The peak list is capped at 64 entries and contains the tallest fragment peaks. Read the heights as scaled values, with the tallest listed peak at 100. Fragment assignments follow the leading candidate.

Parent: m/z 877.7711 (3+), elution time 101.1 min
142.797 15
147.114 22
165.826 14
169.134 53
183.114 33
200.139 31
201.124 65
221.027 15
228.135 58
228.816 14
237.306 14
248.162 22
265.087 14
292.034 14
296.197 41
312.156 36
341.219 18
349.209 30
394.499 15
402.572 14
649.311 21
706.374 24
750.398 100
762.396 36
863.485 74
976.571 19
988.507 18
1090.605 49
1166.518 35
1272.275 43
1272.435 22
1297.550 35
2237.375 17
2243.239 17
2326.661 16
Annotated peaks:
750.398,y7
863.485,y8
201.124,b2
228.135,int LN
1090.605,y10
296.197,b3-H2O
762.396,b7
1297.550,b12
1166.518,b11
183.114,b2-H2O
200.139,int LN-CO
349.209,y3
248.162,y2
147.114,y1
649.311,b6
976.571,y9
341.219,int LNI
Top hit: ISIPVDISDSDMMLNIINSSITTK plus an aluminium ion in place of three protons (+23.958 Da), site not determined - very likely
Observed mass: 2630.291 Da

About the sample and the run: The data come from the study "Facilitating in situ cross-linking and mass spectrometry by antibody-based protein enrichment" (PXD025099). Sample origin: Homo sapiens. Experimental condition: treatment: no cross-linker; extract: anti-CCT antibody immunoprecipitation. The enzyme used for digestion was trypsin. Note that the data were acquired on Q Exactive HF with HCD fragmentation.